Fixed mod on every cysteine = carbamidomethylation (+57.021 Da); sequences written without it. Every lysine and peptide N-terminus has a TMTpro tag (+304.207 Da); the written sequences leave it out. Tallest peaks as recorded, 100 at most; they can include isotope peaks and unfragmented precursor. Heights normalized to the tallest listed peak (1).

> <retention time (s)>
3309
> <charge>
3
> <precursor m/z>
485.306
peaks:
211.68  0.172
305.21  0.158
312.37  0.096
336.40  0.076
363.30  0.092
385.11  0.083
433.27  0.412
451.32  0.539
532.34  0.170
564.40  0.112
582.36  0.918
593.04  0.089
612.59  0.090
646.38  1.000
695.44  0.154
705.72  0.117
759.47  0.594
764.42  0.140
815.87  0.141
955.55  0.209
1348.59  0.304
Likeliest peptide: QVNILMK (confidence 0.99)
Modified residues: only the fixed ones | Molecular formula: C53[13C]14H118N12[15N]4O16S | Monoisotopic mass: 1452.8984 Da | Explained intensity: 70% | Bonds covered: 6 of 6 | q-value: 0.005 | From protein: Exocyst complex component 1 (EXOC1, Q9NV70) | Protein positions: 213-219 | Organism: Homo sapiens | Measured neutral mass: 1452.896 Da | Order not shown by the fragments: none
Assignments: intact tag (305.21); b1 (433.27); y1 (451.32); b2 (532.34); y2 (582.36); b3 (646.38); y3 (695.44); b4 (759.47)

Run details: Sample origin: Homo sapiens. Recorded for this sample: run type: fraction series; extract: whole proteome (no phospho-enrichment); tmt channels: vehicle (DMSO) or ALK inhibitor (AL1), monoculture or coculture with fibroblasts, 4 replicates each; fraction: 01. Digestion was done with trypsin. The instrument used was Q Exactive.